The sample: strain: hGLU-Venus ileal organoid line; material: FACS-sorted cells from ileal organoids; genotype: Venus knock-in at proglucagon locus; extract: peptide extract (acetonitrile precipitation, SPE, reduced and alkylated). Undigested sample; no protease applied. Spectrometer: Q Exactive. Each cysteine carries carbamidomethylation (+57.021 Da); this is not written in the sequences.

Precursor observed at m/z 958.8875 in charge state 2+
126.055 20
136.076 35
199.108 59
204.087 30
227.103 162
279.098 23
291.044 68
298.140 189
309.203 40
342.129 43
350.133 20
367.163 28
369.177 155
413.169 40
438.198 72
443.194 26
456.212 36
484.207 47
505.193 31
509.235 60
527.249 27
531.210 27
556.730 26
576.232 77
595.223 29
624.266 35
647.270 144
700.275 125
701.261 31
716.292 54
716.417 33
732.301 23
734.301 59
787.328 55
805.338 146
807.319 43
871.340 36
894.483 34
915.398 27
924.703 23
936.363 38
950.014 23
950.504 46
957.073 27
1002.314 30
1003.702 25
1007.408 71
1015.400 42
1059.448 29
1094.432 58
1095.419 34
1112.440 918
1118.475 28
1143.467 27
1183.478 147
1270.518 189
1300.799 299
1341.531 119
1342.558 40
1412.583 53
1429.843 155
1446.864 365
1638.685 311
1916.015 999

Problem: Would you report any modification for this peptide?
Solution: No modification to report.

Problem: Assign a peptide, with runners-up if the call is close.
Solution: YDPEAASAPGSGNPCHEAS (confidence 0.99)

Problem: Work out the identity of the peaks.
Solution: 443.194 y4; 700.275 y6; 871.340 y8; 1015.400 y10; 1112.440 y11; 556.730 y11(2+); 1183.478 y12; 1270.518 y13; 1412.583 y15; 1638.685 y17; 279.098 b2; 505.193 b4; 576.232 b5; 647.270 b6; 734.301 b7; 805.338 b8; 1094.432 y11-18; 1095.419 y11-17; 716.292 b7-18; 787.328 b8-18; 199.108 internal PE-28; 227.103 internal PE; 298.140 internal PEA; 342.129 internal DPE; 369.177 internal PEAA; 413.169 internal DPEA; 456.212 internal PEAAS; 527.249 internal PEAASA; 136.076 immonium Y